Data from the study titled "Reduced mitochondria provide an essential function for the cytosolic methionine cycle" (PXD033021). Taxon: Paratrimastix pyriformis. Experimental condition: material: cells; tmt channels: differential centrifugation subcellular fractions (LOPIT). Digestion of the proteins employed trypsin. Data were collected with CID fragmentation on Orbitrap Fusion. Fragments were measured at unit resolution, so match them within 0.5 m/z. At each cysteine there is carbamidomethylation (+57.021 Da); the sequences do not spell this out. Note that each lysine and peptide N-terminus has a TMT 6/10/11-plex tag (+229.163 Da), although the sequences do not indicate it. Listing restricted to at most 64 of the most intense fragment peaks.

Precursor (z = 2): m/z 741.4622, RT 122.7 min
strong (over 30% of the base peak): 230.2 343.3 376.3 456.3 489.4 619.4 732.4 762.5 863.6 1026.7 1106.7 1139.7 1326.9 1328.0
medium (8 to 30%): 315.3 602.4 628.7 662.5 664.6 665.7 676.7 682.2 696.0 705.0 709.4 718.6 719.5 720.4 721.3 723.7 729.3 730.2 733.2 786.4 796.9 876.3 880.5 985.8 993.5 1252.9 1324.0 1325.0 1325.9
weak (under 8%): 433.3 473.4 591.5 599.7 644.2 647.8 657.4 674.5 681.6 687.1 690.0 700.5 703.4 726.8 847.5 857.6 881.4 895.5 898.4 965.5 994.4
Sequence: IIYTCLLK (confidence 99%)
Mods: only the fixed ones | Chemical formula: C64[13C]8H122N12[15N]2O16S | Precursor mass error: +0.4 ppm | Share of listed intensity explained: 59% | Cleavages seen: 7 of 7 | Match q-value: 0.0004 | Species: Paratrimastix pyriformis | Precursor neutral mass: 1480.910 Da
Peak identities:
| m/z | ion |
|---|---|
| 315.3 | a1 |
| 343.3 | b1 |
| 376.3 | y1 |
| 456.3 | b2 |
| 489.4 | y2 |
| 591.5 | a3 |
| 602.4 | y3 |
| 619.4 | b3 |
| 720.4 | b4 |
| 721.3 | b4 M+1 |
| 732.4 | parent-18^2 |
| 762.5 | y4 |
| 863.6 | y5 |
| 880.5 | b5 |
| 881.4 | b5 M+1 |
| 965.5 | a6 |
| 993.5 | b6 |
| 994.4 | b6 M+1 |
| 1026.7 | y6 |
| 1106.7 | b7 |
| 1139.7 | y7 |